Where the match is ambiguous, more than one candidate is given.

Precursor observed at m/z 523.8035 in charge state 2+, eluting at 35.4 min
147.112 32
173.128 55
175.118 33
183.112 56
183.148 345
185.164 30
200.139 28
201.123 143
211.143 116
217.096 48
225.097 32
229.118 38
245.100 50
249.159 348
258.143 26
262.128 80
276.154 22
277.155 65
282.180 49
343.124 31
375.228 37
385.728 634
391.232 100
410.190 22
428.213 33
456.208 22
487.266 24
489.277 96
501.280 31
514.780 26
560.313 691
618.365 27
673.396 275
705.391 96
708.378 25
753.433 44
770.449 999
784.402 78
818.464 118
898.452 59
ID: YLPIANISR (high)
Formula: C48H79N13O13 | Monoisotopic mass: 1045.5920 Da | Precursor mass error: +0.4 ppm | Intensity explained: 77% | Bond coverage: 5 of 8 | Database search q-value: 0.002 | Residues the ladder does not order: Y1-L2, N6-S8
Explained peaks:
| m/z | ion |
|---|---|
| 175.118 | y1 |
| 489.277 | y4 |
| 560.313 | y5 |
| 673.396 | y6 |
| 770.449 | y7 |
| 385.728 | y7(2+) |
| 277.155 | b2 |
| 249.159 | a2 |
| 173.128 | internal-IS-CO |
| 183.112 | internal-IS-H2O |
| 183.148 | internal-LP-CO |
| 201.123 | internal-IS |
| 211.143 | internal-LP |
| 282.180 | internal-PIA |

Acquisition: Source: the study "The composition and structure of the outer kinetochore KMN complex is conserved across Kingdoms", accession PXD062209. Taxon: Arabidopsis thaliana. Experimental condition: material: cell suspension culture; extract: GSrhino affinity purification, on-bead digest. Digested with trypsin. The mass spectrometer used for acquisition was Q Exactive.